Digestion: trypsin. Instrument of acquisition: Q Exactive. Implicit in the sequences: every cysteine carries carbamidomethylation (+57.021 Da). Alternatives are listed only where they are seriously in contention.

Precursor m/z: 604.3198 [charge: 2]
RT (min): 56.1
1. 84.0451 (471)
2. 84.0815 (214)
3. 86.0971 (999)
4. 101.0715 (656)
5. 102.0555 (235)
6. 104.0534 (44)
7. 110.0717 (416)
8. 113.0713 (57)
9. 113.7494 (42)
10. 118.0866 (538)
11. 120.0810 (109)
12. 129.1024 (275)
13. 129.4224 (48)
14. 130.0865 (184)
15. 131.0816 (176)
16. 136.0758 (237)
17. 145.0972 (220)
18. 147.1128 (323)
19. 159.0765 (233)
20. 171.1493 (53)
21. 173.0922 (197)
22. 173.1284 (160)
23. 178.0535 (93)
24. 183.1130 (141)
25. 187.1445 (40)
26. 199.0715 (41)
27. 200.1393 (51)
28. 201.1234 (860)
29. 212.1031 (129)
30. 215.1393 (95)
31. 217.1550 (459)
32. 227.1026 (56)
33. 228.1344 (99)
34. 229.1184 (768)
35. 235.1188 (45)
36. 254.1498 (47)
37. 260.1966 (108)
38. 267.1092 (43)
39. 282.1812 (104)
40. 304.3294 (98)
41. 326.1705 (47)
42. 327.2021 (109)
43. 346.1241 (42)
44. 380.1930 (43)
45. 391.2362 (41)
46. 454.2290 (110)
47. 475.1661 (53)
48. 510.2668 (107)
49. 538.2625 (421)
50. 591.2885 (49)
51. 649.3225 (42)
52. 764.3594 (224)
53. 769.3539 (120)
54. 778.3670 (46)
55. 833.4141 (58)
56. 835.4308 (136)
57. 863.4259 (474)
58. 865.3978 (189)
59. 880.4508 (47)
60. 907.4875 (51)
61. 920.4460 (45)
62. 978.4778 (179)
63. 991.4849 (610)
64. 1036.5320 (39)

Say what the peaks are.
- y1, 118.0866
- y2, 217.1550
- b2, 159.0765
- b5, 538.2625
- b7, 764.3594
- b8, 863.4259
- b9, 991.4849
- y3-H2O, 327.2021
- b3-H2O, 254.1498
- a2, 131.0816
- a5, 510.2668
- a8, 835.4308
- int. PEV, 326.1705
- int. LEH, 380.1930
- int. PEVQ, 454.2290
- imm(E-H2O), 84.0451
- imm(L/I), 86.0971
- imm(Q), 101.0715
- imm(E), 102.0555
- imm(H), 110.0717

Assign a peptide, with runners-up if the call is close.
  ASLEHPEVQVV (99%)

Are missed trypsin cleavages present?
Missed cleavages: none.

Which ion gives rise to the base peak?
For m/z 86.0971, the assignment is imm(L/I): the immonium ion of leucine or isoleucine.